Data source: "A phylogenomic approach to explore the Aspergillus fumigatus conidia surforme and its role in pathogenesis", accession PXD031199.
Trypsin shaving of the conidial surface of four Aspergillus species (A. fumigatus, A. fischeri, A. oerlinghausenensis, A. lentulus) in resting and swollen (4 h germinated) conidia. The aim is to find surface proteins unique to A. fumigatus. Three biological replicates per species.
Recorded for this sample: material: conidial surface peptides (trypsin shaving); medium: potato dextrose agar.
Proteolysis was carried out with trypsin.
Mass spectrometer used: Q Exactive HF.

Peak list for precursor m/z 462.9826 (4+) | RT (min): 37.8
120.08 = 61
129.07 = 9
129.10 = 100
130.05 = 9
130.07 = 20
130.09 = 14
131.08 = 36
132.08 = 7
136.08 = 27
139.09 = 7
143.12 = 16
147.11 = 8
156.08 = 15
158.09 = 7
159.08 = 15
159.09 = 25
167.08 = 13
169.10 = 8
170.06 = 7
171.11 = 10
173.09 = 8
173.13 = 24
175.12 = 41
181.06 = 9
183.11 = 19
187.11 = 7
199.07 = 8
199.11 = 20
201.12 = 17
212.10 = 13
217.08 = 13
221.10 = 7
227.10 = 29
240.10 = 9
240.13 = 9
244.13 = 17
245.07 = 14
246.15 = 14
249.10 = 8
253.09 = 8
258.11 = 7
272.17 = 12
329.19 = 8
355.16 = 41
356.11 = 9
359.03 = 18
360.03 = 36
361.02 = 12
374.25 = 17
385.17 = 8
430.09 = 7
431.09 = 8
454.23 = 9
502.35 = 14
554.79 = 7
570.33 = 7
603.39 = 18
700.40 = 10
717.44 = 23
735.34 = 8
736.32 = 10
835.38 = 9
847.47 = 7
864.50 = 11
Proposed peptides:
1) SAPEQVEDEFNTKKAR - 0.99
Formula: C78H125N23O29
Precursor error: -0.0 ppm
Intensity explained: 33%
Bonds covered: 10 of 15
Residues whose order the peaks leave open: S1-A2, P3-E4, Q5-E7, D8-E9
Explained peaks: 120.08 = imm. F | 131.08 = a2 | 158.09 = y1-NH3 | 159.08 = b2 | 175.12 = y1 | 246.15 = y2 | 355.16 = int(PEQ) | 374.25 = y3 | 385.17 = b4 | 454.23 = int(PEQV) | 502.35 = y4 | 554.79 = y9 2+ | 603.39 = y5 | 700.40 = y6-NH3 | 717.44 = y6 | 847.47 = y7-NH3 | 864.50 = y7